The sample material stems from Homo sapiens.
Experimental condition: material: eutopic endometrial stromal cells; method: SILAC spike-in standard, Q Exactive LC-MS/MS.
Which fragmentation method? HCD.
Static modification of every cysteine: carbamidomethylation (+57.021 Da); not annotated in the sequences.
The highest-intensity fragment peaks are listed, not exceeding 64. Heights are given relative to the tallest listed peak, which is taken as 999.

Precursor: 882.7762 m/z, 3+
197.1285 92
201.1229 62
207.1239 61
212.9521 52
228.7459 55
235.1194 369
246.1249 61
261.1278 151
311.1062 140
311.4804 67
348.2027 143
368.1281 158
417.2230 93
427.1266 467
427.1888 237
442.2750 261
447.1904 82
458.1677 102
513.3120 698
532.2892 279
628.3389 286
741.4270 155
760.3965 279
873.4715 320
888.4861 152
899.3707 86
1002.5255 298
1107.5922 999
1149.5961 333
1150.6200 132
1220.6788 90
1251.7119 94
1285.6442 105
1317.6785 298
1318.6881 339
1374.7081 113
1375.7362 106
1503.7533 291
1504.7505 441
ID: (ac)-VGAEICARIMEGPAFNFLDAPAVR
Estimated confidence: probable
Mods: acetylation on the N-terminus
Calculated monoisotopic mass: 2645.3094 Da
Mass error: -1.0 ppm
Share of listed intensity explained: 43%
Bonds covered: 10 of 23
Organism: Homo sapiens
Residues the ladder does not order: V1-M10, P13-A14, P21-R24
Peak identities: 442.2750 (y_4) | 513.3120 (y_5) | 628.3389 (y_6) | 741.4270 (y_7) | 888.4861 (y_8) | 1002.5255 (y_9) | 1149.5961 (y_10) | 1317.6785 (y_12) | 1318.6881 (y_12 iso1) | 1374.7081 (y_13) | 1503.7533 (y_14) | 1504.7505 (y_14 iso1)